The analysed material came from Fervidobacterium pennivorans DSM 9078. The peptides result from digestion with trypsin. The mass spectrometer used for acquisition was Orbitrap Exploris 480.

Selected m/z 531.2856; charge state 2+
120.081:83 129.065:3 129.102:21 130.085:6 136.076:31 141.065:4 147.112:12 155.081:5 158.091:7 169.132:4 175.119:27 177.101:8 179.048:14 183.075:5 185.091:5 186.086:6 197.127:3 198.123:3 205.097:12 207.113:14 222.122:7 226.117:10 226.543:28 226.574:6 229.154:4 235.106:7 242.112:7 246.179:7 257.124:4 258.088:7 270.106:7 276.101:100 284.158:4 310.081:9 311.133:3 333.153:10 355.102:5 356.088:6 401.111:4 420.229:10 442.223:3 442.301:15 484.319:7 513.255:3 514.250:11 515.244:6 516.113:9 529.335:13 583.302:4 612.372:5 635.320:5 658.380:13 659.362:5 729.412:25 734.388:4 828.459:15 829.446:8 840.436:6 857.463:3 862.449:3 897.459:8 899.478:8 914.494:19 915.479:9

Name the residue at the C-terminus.
Lysine, symbol K.

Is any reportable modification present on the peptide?
None.

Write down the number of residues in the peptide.
It has 10 residues.

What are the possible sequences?
FGQAESPVVK
How sure: 0.99

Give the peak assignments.
| m/z | ion |
|---|---|
| 120.081 | immonium F |
| 729.412 | y7 |
| 129.102 | y1-H2O |
| 914.494 | y9 |
| 442.301 | y4 |
| 529.335 | y5 |
| 658.380 | y6 |
| 205.097 | b2 |
| 147.112 | y1 |
| 333.153 | b3 |
| 420.229 | y8-H2O²⁺ |
| 897.459 | b9-H2O |
| 177.101 | a2 |
| 246.179 | y2 |
| 130.085 | y1-NH3 |
| 840.436 | y8-NH3 |
| 229.154 | y2-NH3 |
| 284.158 | internal-SPV |
| 257.124 | internal-GQA |
| 857.463 | y8 |